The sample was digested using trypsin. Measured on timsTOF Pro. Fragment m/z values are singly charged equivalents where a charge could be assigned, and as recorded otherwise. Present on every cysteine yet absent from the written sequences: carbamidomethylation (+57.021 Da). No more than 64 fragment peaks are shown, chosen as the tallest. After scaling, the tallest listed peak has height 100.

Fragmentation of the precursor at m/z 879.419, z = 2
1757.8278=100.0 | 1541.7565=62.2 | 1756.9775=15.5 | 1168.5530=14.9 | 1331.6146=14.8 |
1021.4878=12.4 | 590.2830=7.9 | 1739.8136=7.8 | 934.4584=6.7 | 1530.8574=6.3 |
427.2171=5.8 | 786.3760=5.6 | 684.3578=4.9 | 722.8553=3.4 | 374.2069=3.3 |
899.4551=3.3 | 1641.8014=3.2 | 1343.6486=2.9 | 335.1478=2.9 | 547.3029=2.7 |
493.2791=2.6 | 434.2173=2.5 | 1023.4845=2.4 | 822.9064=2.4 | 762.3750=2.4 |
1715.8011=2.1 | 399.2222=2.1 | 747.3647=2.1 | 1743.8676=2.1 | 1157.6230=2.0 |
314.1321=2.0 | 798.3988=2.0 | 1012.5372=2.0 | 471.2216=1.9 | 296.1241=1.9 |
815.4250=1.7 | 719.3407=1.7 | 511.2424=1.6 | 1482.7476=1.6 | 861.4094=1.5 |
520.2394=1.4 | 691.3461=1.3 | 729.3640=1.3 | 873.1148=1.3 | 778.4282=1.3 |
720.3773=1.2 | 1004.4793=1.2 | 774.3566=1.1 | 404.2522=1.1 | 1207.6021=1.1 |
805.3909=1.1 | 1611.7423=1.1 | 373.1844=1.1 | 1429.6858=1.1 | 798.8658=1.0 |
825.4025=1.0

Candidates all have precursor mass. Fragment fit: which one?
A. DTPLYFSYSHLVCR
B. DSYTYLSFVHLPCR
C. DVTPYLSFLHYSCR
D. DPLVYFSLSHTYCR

The answer is A.

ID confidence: 0.99
Ions assigned: 335.15 y2, 434.22 y3, 547.30 y4, 684.36 y5, 934.46 y7, 1021.49 y8, 511.24 y8 2+, 1168.55 y9, 1331.61 y10, 722.86 y11 2+, 1541.76 y12, 314.13 b3, 427.22 b4, 590.28 b5, 762.38 y12-H2O 2+, 296.12 b3-H2O, 719.34 b6-H2O, 399.22 a4, 1757.83 parent, 374.21 int PLY